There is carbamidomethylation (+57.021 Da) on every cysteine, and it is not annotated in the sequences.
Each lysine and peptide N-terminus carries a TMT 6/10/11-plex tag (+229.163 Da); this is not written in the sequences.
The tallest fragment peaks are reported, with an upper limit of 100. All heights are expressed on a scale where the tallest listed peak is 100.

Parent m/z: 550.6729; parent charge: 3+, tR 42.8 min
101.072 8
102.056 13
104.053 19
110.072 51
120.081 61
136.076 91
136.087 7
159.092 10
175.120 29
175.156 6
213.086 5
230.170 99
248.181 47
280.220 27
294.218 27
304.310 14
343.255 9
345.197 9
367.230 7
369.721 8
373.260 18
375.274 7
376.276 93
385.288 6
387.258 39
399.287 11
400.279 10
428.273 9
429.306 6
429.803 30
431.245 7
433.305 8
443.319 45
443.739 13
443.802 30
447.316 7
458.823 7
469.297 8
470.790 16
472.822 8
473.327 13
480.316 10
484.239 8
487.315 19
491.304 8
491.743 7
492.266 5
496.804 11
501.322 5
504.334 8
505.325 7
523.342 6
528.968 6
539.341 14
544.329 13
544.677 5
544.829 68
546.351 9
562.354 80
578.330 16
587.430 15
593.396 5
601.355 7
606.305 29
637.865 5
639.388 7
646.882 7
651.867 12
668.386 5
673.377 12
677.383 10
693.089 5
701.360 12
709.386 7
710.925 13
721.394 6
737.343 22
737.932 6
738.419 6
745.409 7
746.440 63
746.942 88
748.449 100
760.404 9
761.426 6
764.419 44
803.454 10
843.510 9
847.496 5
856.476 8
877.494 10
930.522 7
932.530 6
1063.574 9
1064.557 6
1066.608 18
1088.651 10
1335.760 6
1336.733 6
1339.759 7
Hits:
- KWISDWK [99%]
Theoretical neutral mass: 1648.9909 Da | Share of listed intensity explained: 30% | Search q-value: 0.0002 | Protein match: Eukaryotic translation initiation factor 3 subunit M (Eif3m, A6HNV6) | Location: 149-155 | Species: Rattus norvegicus | Precursor neutral mass: 1648.997 Da | Stretches of unproven order: none
Fragment matches:
* 376.276 = y1
* 562.354 = y2
* 677.383 = y3
* 764.419 = y4
* 877.494 = y5
* 1063.574 = y6
* 587.430 = b1
* 294.218 = b1++
* 387.258 = b2++
* 443.802 = b3++
* 487.315 = b4++
* 1088.651 = b5
* 544.829 = b5++
* 637.865 = b6++
* 159.092 = imm W
* 230.170 = whole tag

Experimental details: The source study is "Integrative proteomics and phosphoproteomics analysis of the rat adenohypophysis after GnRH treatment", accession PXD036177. Derived from Rattus norvegicus. Experimental condition: material: adenohypophysis; multiplexed conditions: negative control and GnRH (gonadorelin) treated. Proteins were cut into peptides with trypsin. Mass spectrometer: Q Exactive HF. Fragmentation method: HCD.